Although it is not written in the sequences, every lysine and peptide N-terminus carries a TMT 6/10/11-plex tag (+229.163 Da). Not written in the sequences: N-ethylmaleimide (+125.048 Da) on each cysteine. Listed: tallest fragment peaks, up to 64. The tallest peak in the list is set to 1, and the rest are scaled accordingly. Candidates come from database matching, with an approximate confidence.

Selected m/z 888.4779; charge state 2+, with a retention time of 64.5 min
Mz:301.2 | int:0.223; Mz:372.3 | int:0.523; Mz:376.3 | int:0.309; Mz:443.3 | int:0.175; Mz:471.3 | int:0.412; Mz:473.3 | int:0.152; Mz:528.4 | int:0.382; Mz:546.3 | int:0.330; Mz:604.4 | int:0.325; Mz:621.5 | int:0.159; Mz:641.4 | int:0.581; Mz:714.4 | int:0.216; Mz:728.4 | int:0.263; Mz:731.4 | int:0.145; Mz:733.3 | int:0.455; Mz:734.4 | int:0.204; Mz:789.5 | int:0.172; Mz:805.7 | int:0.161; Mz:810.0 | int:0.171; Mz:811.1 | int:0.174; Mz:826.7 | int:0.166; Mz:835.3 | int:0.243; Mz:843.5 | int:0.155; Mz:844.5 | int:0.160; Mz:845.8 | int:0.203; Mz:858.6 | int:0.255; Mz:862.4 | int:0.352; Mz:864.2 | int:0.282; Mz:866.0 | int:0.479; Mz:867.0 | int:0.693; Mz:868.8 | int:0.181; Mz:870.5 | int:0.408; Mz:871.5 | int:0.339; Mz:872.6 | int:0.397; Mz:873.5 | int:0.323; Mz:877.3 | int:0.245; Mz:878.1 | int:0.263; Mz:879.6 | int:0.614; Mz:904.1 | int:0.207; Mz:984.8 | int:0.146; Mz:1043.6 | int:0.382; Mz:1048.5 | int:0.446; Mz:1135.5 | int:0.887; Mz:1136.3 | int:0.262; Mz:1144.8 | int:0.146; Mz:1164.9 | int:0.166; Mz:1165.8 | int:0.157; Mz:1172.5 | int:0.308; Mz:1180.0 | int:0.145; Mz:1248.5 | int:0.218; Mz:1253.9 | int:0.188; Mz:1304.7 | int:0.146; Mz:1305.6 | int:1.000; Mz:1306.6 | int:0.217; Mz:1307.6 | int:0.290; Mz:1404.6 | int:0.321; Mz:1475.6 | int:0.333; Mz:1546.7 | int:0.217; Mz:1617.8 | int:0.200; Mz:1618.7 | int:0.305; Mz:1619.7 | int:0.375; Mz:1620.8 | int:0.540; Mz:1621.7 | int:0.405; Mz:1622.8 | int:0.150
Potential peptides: {"AAVGLSWEECK": "almost certain"}
Modified residues: only the fixed ones; Molecular formula: C74[13C]8H128N16[15N]2O23S; Monoisotopic mass: 1774.9330 Da; Precursor error: +4.7 ppm; Intensity explained: 48%; Backbone bonds with an ion: 10 of 10; Species: Mus musculus; Observed mass: 1774.941 Da; Termini: one end was not made by the enzyme; Order taken from the database: none
Fragment assignments:
1305.6 → y8
1135.5 → y6
879.6 → precursor-18^2+
641.4 → b5
372.3 → b2
733.3 → y3
1048.5 → y5
471.3 → b3
1043.6 → b8
528.4 → b4
862.4 → y4
1475.6 → y10
604.4 → y2
1404.6 → y9
376.3 → y1
1172.5 → b9
728.4 → b6
1136.3 → y6 isotope
301.2 → b1
1248.5 → y7
1306.6 → y8 isotope
734.4 → y3 isotope
443.3 → a3
844.5 → y4-18

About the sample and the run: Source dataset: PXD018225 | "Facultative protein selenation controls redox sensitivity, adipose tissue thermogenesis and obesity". In terms of species, the sample is from Mus musculus. Digestion was done with trypsin. The spectra come from LTQ Orbitrap Velos, and fragmentation was by CID. Fragment masses are of low resolution, good to about 0.5 m/z.